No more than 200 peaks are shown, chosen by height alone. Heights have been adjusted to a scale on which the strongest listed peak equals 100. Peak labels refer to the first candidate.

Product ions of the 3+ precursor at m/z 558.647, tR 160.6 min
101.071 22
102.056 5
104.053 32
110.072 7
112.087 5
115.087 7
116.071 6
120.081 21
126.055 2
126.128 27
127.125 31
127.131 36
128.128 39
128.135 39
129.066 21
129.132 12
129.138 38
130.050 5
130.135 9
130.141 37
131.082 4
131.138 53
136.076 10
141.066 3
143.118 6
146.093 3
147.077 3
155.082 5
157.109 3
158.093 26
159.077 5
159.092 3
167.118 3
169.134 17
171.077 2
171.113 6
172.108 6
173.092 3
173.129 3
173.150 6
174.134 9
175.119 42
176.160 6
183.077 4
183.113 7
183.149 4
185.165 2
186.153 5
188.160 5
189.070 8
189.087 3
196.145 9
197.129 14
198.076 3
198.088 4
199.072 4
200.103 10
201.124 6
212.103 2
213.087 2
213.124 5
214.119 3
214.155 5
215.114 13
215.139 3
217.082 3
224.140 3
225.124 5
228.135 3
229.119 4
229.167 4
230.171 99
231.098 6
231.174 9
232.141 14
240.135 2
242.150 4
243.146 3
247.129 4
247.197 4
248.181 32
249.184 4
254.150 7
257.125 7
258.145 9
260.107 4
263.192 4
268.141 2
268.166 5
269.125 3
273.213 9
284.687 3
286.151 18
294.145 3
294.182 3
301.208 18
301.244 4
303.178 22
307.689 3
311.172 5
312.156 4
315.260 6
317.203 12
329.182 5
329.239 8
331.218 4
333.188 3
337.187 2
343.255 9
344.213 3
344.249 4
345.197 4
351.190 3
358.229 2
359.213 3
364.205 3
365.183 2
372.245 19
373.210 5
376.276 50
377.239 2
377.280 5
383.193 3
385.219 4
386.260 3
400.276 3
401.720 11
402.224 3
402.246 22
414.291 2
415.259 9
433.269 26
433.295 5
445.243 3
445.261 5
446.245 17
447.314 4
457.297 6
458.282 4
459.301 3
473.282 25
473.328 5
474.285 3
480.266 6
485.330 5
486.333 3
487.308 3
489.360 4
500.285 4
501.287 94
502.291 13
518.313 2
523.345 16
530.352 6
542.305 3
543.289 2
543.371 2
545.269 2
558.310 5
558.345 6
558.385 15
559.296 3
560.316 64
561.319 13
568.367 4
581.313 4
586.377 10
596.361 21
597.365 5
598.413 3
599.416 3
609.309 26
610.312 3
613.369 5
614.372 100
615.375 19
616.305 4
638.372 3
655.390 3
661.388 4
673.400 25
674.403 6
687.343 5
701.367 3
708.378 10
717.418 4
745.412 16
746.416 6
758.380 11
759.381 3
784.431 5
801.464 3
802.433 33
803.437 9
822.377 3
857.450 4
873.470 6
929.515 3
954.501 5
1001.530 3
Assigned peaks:
614.37 → b(4)+
230.17 → whole tag
501.29 → b(3)+
560.32 → y(6)+
131.14 → tag reporter
175.12 → y(1)+
128.14 → tag reporter
128.13 → tag reporter
129.14 → tag reporter
130.14 → tag reporter
127.13 → tag reporter
802.43 → b(6)+
104.05 → imm(M)
127.13 → tag reporter
126.13 → tag reporter
158.09 → y(1)-NH3+
673.40 → y(7)+
473.28 → y(5)+
402.25 → y(4)+
101.07 → imm(Q)
303.18 → y(3)+
596.36 → b(4)-H2O+
129.07 → int. GA
615.38 → b(4)+ isotope
372.25 → b(2)+
286.15 → y(3)-NH3+
301.21 → b(1)+
745.41 → b(5)+
232.14 → y(2)+
561.32 → y(6)+ isotope
215.11 → y(2)-NH3+
502.29 → b(3)+ isotope
129.13 → tag reporter
200.10 → int. AQ
586.38 → a(4)+
231.17 → whole tag isotope
258.15 → int. SAV
803.44 → b(6)+ isotope
130.14 → tag reporter
273.21 → a(1)+
189.07 → int. MG
183.11 → int. LS-H2O
257.13 → int. GAQ
873.47 → b(7)+
143.12 → int. AV-CO
674.40 → y(7)+ isotope
171.11 → int. AV
201.12 → int. LS
746.42 → b(5)+ isotope
172.11 → int. AQ-CO
102.06 → imm(E)
112.09 → imm(R-NH3)
159.08 → int. SA
214.16 → int. QL-CO
311.17 → int. QLS-H2O
597.37 → b(4)-H2O+ isotope
329.18 → int. QLS
344.25 → a(2)+
131.08 → int. SA-CO
242.15 → int. QL
260.11 → int. MGA
717.42 → a(5)+
385.22 → y(4)-NH3+
655.39 → y(7)-H2O+
801.46 → y(8)+
474.29 → y(5)+ isotope
141.07 → int. SA-H2O
157.11 → y(1)-H2O+
1001.53 → b(8)+
173.13 → int. LS-CO
929.52 → y(10)+
228.14 → int. VAG
542.31 → y(6)-H2O+
240.14 → int. SAV-H2O
543.29 → y(6)-NH3+
Peptide: (+229.16)-AAELMGAQLSAVAGR
Conf.: near certain, 99%
Monoisotopic mass: 1672.9133 Da
Backbone bonds with an ion: 14 of 14
Protein: Mitochondrial processing peptidase alpha subunit (EMIHUDRAFT_254142, R1CZI9)
Location: 69-83
Precursor neutral mass: 1672.919 Da
Order taken from the database: none

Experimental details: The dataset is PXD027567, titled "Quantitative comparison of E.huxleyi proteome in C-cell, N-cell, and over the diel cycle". Taxonomy: Emiliania huxleyi. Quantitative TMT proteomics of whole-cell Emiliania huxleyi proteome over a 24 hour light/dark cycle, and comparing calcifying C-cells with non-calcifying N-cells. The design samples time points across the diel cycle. Proteins were proteolysed with trypsin. Spectra were acquired by HCD fragmentation; the instrument was Q Exactive HF.